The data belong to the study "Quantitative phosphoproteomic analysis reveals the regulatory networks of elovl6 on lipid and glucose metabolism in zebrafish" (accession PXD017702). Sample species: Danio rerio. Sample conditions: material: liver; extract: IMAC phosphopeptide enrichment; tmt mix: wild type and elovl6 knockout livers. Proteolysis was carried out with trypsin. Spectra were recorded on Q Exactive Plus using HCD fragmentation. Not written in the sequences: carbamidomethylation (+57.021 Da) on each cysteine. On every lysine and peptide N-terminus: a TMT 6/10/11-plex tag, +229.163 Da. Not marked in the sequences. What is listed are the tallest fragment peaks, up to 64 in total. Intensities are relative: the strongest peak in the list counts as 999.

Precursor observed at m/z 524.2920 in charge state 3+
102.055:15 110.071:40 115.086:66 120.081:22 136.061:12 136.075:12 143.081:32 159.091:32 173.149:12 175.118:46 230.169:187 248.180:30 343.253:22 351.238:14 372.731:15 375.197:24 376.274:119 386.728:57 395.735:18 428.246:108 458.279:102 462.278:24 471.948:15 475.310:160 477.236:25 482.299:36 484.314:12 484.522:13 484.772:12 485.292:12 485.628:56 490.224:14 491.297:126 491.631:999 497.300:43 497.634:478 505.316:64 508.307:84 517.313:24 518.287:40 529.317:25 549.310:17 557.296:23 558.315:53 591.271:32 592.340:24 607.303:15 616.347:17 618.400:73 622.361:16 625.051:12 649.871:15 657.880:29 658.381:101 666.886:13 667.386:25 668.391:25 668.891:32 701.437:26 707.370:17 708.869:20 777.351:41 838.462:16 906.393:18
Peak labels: y1 376.27, y2 505.32, y3 618.40, y7²⁺ 557.30, b1 343.25, b2 458.28, b3 529.32, b4 616.35, b5²⁺ 386.73, b6²⁺ 477.24, y4-H3PO4 701.44, y7-H3PO4²⁺ 508.31, b6-H3PO4²⁺ 428.25, b8-H3PO4²⁺ 549.31, precursor-H3PO4³⁺ 491.63, precursor-H2O³⁺ 518.29, Imm-E 102.06, cleaved tag 230.17
Best candidate: LDASRT[Phospho]LEK (confidence 0.95)
Modifications: phosphorylation on T6; Molecular formula: C59[13C]8H118N15[15N]2O23P; Theoretical neutral mass: 1569.8533 Da; Share of listed intensity explained: 51%; Backbone bonds with an ion: 8 of 8; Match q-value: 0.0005; Species: Danio rerio